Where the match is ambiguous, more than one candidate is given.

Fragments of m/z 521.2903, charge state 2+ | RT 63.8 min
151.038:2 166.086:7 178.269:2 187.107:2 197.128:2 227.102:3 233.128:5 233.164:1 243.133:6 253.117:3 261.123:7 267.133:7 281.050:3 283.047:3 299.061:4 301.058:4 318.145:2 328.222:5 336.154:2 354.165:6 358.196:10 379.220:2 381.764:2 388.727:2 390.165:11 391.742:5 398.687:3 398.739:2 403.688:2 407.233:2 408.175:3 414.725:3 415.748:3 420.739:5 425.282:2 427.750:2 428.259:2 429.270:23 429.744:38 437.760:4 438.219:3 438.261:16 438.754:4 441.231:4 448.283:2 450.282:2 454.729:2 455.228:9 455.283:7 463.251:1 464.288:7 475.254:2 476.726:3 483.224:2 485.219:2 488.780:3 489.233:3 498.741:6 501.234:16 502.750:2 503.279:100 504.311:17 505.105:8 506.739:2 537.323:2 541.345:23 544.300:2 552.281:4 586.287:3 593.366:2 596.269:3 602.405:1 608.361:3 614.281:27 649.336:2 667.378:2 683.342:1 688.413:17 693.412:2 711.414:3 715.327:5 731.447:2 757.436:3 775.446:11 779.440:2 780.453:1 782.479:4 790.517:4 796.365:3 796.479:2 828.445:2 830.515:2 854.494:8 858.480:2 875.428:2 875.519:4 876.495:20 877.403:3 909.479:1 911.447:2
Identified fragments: y(1) +F = 166.086, y(2) +T = 267.133, y(3) +S = 354.165, y(4) +F = 501.234, b(4) = 428.259, b(5) +I = 541.345, b(6) +F = 688.413, b(7) +S = 775.446, b(8) +T = 876.495, b(8)^2 = 438.754, y(3)-18 = 336.154, y(4)-18 = 483.224, b(7)-18 = 757.436, b(7)-18^2 = 379.220, b(8)-18 = 858.480, b(8)-18^2 = 429.744
Putative peptide: RISAIFSTF (high)
Formula: C49H76N12O13; Theoretical neutral mass: 1040.5655 Da; Precursor error: +0.5 ppm; Intensity explained: 27%; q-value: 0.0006; Source protein: Hepatocyte growth factor receptor (MET, P08581); Position in protein: 1336-1344; Residues whose order the peaks leave open: R1-A4

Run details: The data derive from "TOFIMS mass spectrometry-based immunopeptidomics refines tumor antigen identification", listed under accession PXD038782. The sample derives from Homo sapiens. Digestion: none; peptides measured without protease treatment. The data were collected using CID fragmentation.